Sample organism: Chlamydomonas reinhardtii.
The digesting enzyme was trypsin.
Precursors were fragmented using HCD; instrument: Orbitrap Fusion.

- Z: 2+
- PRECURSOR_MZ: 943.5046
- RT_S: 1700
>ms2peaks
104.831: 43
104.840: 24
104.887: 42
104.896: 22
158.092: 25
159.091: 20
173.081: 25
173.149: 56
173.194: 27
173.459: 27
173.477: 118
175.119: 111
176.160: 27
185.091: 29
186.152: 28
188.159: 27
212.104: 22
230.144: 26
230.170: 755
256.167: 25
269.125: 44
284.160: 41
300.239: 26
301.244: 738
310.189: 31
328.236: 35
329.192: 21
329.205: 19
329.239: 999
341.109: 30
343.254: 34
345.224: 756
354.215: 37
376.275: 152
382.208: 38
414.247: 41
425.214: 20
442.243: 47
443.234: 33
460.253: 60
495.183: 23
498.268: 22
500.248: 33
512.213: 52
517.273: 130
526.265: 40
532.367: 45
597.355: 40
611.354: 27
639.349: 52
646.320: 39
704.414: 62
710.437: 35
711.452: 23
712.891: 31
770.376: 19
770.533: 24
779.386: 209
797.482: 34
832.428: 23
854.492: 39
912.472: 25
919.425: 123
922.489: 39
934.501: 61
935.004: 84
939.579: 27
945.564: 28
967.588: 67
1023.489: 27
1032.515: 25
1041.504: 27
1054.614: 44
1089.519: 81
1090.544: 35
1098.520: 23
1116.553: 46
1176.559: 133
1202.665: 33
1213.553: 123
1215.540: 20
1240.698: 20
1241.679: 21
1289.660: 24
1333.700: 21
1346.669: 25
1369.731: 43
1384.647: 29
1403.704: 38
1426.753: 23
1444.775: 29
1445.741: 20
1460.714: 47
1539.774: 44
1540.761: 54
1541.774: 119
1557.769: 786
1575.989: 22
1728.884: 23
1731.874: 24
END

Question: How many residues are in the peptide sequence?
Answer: Length: 17 residues.

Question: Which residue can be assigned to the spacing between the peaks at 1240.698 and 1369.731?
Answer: The peaks are 129.033 apart, matching glutamate (E) with residue mass 129.043.

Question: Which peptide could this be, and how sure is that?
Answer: (+229.16)-VPGGGISGISWEGN(+0.98)GLR - high

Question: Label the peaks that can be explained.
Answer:
b1 329.239
y16 1557.769
y3 345.224
whole tag 230.170
a1 301.244
y16(2+) 779.386
y11 1176.559
y5 517.273
y8 919.425
b14 1541.774
y1 175.119
p-NH3(2+) 935.004
y10 1089.519
b9 967.588
p-H2O(2+) 934.501
y4 460.253
y16-NH3 1540.761
y4-H2O 442.243
y15 1460.714
b10 1054.614
y16-H2O 1539.774
int(PGGG) 269.125
b12 1369.731
b5 597.355
b8 854.492
y6 646.320
y14 1403.704
int(PGGGI) 382.208
b6 710.437
b7 797.482
y5-NH3 500.248
a9 939.579
y1-NH3 158.092
y9 1032.515
y13 1346.669
y12 1289.660
b13 1426.753
int(PGG) 212.104
b11 1240.698
imm(W) 159.091
y16-H2O(2+) 770.376

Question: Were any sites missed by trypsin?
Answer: Missed cleavages: none.

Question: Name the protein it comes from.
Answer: Intraflagellar transport protein 121 (CHLRE_11g475000v5, A8JFR3), residues 305 to 321.

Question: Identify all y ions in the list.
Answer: y1, y3, y4, y5, y6, y8, y9, y10, y11, y12, y13, y14, y15 and y16.

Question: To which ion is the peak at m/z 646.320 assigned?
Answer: The peak at m/z 646.320 belongs to y6, i.e. the last 6 residues (EGNGLR), charge 1+.